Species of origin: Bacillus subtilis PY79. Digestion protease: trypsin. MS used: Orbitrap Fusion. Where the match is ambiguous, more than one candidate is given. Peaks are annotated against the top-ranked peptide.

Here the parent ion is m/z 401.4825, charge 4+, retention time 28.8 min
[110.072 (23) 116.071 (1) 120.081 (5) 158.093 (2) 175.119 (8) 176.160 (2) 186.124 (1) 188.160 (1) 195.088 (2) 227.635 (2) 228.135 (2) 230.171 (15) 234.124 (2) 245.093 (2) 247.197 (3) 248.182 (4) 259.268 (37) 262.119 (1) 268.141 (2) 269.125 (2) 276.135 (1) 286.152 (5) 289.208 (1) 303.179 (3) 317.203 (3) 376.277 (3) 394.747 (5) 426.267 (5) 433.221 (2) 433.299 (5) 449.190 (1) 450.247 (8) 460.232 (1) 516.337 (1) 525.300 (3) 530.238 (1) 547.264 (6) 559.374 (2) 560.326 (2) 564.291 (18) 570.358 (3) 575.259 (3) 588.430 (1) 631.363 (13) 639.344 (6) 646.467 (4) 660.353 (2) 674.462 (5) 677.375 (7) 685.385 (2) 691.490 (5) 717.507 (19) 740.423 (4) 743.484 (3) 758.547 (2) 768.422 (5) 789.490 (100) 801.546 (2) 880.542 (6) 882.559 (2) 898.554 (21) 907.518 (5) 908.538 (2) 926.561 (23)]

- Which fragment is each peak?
  y1 +R (175.119) | y2 +Q (303.179) | y3 +F (450.247) | y4 +N (564.291) | y5 +L (677.375) | b1 +[TMT6plex]-S (317.203) | b2 +K[TMT6plex] (674.462) | b3 +D (789.490) | y1-NH3 (158.093) | y2-NH3 (286.152) | y3-NH3 (433.221) | y4-NH3 (547.264) | y5-NH3 (660.353) | b4-H2O (908.538) | a1 (289.208) | a2 (646.467) | LN internal (228.135) | NF-CO internal (234.124) | NF internal (262.119) | FQ internal (276.135) | imm H (110.072) | imm F (120.081) | intact tag (230.171)

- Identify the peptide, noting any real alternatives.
  [TMT6plex]-SK[TMT6plex]DHLNFQR, 99%
Probably mixed in: [TMT6plex]-SHANIGTIGHVDHGK[TMT6plex] [z=5] - y1 (376.277) | y2 (433.299) | b3 (525.300) | y3 (570.358) | b4 (639.344) | y4 (685.385)